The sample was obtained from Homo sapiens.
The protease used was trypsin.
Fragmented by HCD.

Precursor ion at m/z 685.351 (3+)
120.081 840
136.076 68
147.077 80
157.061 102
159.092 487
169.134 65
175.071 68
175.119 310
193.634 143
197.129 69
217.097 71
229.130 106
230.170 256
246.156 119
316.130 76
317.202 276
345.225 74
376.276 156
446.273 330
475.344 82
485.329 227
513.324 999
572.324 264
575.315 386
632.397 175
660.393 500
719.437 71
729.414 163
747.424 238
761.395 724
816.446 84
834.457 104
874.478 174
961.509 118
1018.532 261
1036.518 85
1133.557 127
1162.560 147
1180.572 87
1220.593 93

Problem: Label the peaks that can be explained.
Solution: immonium F 120.081, SS-CO internal 147.077, SS-H2O internal 157.061, immonium W 159.092, PV-CO internal 169.134, SS internal 175.071, y1 175.119, PV internal 197.129, y2-NH3 229.130, whole tag 230.170, y2 246.156, WE internal 316.130, b1 317.202, y3 345.225, y4 446.273, a3 485.329, b3 513.324, y5 575.315, a4 632.397, b4 660.393, b5-H2O 729.414, b5 747.424, y6 761.395, b6-H2O 816.446, b6 834.457, y7 874.478, y8 961.509, y9 1018.532, b8 1036.518, y10 1133.557, b10-H2O 1162.560, b10 1180.572, y11 1220.593

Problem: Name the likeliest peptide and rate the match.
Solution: (tmt)-SPVFSSSDGSLWETVAR
Probability correct: 0.99

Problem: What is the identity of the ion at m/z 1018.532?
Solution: The signal at m/z 1018.532 corresponds to y9, namely the last 9 residues (GSLWETVAR), charge 1+.

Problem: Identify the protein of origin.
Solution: Integrator complex assembly factor BRAT1 (BRAT1, Q6PJG6), residues 269 to 285.